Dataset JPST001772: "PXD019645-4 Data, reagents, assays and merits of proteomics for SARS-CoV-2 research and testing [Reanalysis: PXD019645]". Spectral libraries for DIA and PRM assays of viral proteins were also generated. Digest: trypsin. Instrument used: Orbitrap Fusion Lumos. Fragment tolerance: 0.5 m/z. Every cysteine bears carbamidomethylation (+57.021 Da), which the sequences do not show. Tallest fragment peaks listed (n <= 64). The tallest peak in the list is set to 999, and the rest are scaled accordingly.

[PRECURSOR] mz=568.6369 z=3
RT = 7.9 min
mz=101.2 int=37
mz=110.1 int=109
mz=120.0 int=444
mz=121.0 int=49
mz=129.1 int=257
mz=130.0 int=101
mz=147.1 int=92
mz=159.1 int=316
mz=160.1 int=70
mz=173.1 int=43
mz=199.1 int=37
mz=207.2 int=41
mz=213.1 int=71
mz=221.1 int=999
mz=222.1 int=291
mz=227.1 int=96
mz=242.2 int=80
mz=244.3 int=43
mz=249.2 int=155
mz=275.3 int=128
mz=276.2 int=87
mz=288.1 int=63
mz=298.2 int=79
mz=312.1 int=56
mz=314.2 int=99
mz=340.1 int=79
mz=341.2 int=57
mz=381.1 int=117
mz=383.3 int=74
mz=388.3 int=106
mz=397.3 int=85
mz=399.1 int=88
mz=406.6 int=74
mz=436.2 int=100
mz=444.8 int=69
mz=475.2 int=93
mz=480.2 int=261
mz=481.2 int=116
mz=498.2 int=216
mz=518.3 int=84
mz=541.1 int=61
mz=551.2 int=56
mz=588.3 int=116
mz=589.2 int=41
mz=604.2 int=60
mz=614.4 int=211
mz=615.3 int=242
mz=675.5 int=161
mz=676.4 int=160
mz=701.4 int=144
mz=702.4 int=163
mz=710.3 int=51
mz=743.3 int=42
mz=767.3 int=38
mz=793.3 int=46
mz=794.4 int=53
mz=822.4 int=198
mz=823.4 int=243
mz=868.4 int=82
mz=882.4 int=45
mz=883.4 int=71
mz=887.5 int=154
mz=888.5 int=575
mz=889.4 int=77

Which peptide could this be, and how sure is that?
SSHSVPDTAFSLSLKK, very high, 99%

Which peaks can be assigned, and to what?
[(147.1, "y1+"), (275.3, "y2+"), (388.3, "y3+"), (475.2, "y4+"), (588.3, "y5+"), (675.5, "y6+"), (822.4, "y7+"), (436.2, "y12+++"), (312.1, "b3+"), (399.1, "b4+"), (498.2, "b5+"), (298.2, "b6++"), (710.3, "b7+"), (882.4, "b9+"), (615.3, "b12++"), (129.1, "y1-H2O+"), (381.1, "b4-H2O+"), (480.2, "b5-H2O+"), (110.1, "imm. H"), (120.0, "imm. F"), (481.2, "b5-H2O+ M+1"), (589.2, "y5+ M+1")]

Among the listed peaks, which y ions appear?
y1, y2, y3, y4, y5, y6, y7 and y12.